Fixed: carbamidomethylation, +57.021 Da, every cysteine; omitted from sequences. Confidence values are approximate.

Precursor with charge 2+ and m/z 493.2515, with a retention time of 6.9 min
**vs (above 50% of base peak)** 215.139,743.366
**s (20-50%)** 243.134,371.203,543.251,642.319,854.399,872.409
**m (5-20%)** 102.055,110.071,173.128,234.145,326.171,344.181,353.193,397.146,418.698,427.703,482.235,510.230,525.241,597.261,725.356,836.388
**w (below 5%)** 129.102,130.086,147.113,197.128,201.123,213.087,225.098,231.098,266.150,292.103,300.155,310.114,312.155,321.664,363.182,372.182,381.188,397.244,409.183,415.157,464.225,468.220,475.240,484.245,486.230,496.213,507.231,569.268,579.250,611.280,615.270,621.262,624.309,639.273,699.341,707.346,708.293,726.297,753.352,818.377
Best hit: IETVGDHSK
Probability correct: 99%
Modified residues: none | Molecular formula: C41H68N12O16 | Calculated monoisotopic mass: 984.4876 Da | Mass error: +0.8 ppm | Matched intensity: 85% | Cleavages seen: 8 of 8 | Source protein: Myomesin-2 (MYOM2, P54296) | Organism: Homo sapiens
Interpreted peaks:
102.055 → E immonium
110.071 → H immonium
129.102 → y1-H2O
130.086 → y1-NH3
147.113 → y1
173.128 → int. TV-CO
201.123 → int. TV
213.087 → int. ET-H2O
215.139 → a2
225.098 → int. HS
231.098 → int. ET
234.145 → y2
243.134 → b2
310.114 → int. GDH
321.664 → y6^2
326.171 → b3-H2O
344.181 → b3
353.193 → y3-H2O
363.182 → y7-H2O^2
371.203 → y3
397.146 → int. GDHS
409.183 → int. VGDH
427.703 → y8-H2O^2
468.220 → y4-H2O
484.245 → prec-H2O^2
486.230 → y4
525.241 → y5-H2O
543.251 → y5
624.309 → y6-H2O
642.319 → y6
725.356 → y7-H2O
743.366 → y7
854.399 → y8-H2O
872.409 → y8

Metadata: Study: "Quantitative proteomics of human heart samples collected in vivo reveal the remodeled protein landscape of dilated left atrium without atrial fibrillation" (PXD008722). Source organism: Homo sapiens. The sample: material: right atrium biopsy; clinical group: mitral valve regurgitation; fraction: 6. Cleaved with trypsin. MS instrument: Q Exactive | fragmentation: HCD.